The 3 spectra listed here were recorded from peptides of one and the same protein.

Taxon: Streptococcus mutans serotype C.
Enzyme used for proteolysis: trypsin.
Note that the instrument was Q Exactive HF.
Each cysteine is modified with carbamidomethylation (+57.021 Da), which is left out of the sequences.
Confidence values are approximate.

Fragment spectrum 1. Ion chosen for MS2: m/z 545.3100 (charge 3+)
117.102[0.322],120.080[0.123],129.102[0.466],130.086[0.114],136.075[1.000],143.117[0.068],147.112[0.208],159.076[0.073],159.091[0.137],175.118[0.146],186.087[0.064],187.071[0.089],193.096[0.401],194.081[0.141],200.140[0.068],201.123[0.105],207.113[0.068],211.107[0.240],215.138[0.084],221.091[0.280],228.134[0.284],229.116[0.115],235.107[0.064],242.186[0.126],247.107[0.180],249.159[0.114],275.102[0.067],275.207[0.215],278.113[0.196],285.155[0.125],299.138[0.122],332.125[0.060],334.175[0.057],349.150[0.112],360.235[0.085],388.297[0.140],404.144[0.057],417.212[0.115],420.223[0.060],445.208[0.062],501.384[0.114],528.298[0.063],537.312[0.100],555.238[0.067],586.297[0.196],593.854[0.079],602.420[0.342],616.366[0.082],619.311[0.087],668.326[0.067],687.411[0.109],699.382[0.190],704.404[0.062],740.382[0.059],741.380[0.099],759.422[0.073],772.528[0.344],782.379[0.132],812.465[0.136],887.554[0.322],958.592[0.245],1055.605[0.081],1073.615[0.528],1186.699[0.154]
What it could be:
* VQGYIDADGLTLLKK, probability 99%
What each peak is: 129.102: y1-H2O; 130.086: y1-NH3; 136.075: imm(Y); 147.112: y1; 159.076: internal-DA-CO; 186.087: internal-QG; 187.071: internal-DA; 193.096: internal-GY-CO; 200.140: a2; 201.123: internal-ID-CO; 211.107: b2-NH3; 215.138: internal-LT; 221.091: internal-GY; 228.134: b2; 229.116: internal-ID; 242.186: internal-LK; 275.207: y2; 285.155: b3; 334.175: internal-GYI; 349.150: internal-QGY; 537.312: y10^2; 593.854: y11^2; 602.420: y5; 772.528: y7; 887.554: y8; 958.592: y9; 1055.605: y10-H2O; 1073.615: y10; 1186.699: y11

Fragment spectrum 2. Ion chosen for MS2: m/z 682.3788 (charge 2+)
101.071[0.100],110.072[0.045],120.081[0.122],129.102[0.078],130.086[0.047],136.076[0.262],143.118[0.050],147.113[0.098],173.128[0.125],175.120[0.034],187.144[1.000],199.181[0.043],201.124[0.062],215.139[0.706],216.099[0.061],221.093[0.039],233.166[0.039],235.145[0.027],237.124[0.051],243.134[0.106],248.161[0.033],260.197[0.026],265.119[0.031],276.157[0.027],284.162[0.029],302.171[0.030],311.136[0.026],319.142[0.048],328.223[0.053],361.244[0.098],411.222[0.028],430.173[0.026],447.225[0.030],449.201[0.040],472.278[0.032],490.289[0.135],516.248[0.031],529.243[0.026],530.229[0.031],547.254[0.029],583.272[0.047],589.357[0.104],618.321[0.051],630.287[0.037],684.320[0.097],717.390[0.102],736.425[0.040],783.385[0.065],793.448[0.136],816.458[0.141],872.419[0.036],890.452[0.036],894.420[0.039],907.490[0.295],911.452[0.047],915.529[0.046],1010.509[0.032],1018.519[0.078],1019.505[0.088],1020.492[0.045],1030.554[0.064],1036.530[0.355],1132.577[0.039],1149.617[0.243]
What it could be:
* TLIENGFVETIK, probability 99%
What each peak is: 120.081: imm(F); 129.102: y1-H2O; 130.086: y1-NH3; 147.113: y1; 187.144: a2; 215.139: b2; 243.134: internal-IE; 260.197: y2; 319.142: internal-NGF; 328.223: b3; 361.244: y3; 472.278: y4-H2O; 490.289: y4; 589.357: y5; 736.425: y6; 793.448: y7; 907.490: y8; 1018.519: y9-H2O; 1019.505: y9-NH3; 1036.530: y9; 1149.617: y10
Another precursor seems to contribute: SITYQPSGSIVQVTGDYTK (3+), giving 201.124: b2; 248.161: y2; 302.171: b3; 411.222: y3; 583.272: y5; 684.320: y6; 783.385: y7; 911.452: y8

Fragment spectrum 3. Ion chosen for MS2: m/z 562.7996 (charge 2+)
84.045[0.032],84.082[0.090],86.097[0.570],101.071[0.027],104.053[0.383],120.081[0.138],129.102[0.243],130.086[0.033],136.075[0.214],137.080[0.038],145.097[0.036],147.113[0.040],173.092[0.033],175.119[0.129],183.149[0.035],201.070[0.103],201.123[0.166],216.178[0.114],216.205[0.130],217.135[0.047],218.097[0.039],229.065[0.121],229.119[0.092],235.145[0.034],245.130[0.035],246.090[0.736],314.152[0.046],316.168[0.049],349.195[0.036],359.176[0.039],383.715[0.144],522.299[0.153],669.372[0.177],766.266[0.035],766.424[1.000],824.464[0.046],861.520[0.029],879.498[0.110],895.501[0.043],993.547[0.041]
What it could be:
* MNLPFAYIR, probability 99%
What each peak is: 86.097: imm(L/I); 104.053: imm(M); 120.081: imm(F); 136.075: imm(Y); 137.080: imm(Y) M+1; 175.119: y1; 217.135: internal-PF-CO; 218.097: a2; 229.065: b2-NH3; 245.130: internal-PF; 246.090: b2; 316.168: internal-PFA; 359.176: b3; 383.715: y6^2; 522.299: y4; 669.372: y5; 766.424: y6; 993.547: y8

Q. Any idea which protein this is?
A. Orotate phosphoribosyltransferase (pyrE, Q8DTV2).

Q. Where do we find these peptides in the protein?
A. TLIENGFVETIK (50-61), MNLPFAYIR (88-96), VQGYIDADGLTLLKK (185-199).

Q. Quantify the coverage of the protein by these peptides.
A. The covered part amounts to 36 of 209 residues (17%).